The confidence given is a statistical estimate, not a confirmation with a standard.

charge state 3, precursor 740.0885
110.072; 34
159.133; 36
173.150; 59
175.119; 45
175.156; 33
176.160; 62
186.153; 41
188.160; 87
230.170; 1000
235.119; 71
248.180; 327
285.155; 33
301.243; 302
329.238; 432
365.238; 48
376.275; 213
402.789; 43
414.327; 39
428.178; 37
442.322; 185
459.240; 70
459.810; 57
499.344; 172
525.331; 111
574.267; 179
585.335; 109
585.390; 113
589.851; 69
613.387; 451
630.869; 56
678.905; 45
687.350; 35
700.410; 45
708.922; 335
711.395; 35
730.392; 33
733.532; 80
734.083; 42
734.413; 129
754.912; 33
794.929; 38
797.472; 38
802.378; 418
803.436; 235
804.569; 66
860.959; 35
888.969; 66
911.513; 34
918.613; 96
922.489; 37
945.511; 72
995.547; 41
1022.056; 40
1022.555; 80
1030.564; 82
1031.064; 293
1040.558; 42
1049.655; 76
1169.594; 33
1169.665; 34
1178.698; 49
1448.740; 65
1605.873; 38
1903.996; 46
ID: (tmt)-VLGNPSNEEMNAK(tmt)K(tmt) (fairly confident)
Modifications: a TMT 6/10/11-plex tag on the N-terminus, a TMT 6/10/11-plex tag on K13 and a TMT 6/10/11-plex tag on K14
Molecular formula: C87[13C]12H167N22[15N]3O29S
Precursor mass error: +1.8 ppm
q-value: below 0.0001
Observed mass: 2217.244 Da
Annotated peaks: 230.170 = tag ion, 285.155 = internal-LGN, 301.243 = a1, 329.238 = b1, 376.275 = y1, 402.789 = y3^2, 414.327 = a2, 428.178 = internal-PSNE, 442.322 = b2, 459.810 = y4^2, 499.344 = b3, 525.331 = y5^2, 585.390 = a4, 589.851 = y6^2, 613.387 = b4, 711.395 = y8^2, 733.532 = y2, 734.083 = precursor-H2O^3, 734.413 = precursor-NH3^3, 754.912 = y9^2, 794.929 = y10-NH3^2, 797.472 = b6, 803.436 = y10^2, 804.569 = y3, 888.969 = y12^2, 911.513 = b7, 918.613 = y4, 945.511 = y13^2, 1022.555 = b8-H2O, 1040.558 = b8, 1049.655 = y5, 1169.594 = b9, 1178.698 = y6, 1605.873 = y10

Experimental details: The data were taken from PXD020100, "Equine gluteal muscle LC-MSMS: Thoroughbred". Species of origin: Equus caballus. Conditions of this sample: strain: Thoroughbred; material: gluteus medius muscle; mixed groups: 5 RER-susceptible and 5 control horses in one TMT11 multiplex. Protease used: trypsin. The measurements were made on Q Exactive HF.